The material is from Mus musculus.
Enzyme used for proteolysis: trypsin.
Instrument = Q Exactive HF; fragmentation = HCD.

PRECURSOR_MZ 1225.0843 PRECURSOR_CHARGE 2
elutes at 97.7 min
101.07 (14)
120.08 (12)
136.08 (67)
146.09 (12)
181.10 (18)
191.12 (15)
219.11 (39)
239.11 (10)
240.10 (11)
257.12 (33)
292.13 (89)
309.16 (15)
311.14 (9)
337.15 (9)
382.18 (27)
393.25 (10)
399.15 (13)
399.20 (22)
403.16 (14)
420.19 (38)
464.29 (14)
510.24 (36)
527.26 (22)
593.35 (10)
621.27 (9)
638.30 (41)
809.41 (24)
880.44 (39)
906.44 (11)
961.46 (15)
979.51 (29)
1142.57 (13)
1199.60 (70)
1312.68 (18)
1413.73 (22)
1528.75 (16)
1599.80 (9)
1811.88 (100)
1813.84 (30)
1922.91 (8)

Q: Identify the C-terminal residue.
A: The residue is lysine (K).

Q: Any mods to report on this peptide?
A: No, none to report.

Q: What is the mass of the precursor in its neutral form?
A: Evaluating 2 × (m/z − 1.00728) gives 2448.154 Da.

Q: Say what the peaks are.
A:
393.25 → y3
464.29 → y4
809.41 → y7
880.44 → y8
979.51 → y9
1142.57 → y10
1199.60 → y11
1312.68 → y12
1413.73 → y13
1528.75 → y14
1599.80 → y15
1811.88 → y17
906.44 → y17 2+
219.11 → b2
382.18 → b3
510.24 → b4
638.30 → b5
1922.91 → y18-NH3
961.46 → y18-H2O 2+
621.27 → b5-NH3
191.12 → a2
257.12 → int(QQ)
292.13 → int(YQ)
399.15 → int(PDAD)
420.19 → int(YQQ)
101.07 → Imm-Q
120.08 → Imm-F
136.08 → Imm-Y

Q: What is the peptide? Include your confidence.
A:
  AFYQQPDADTIGYVASEEAFVK | almost certain

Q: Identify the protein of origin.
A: Clathrin light chain B (Cltb, Q6IRU5), residues 160 to 181.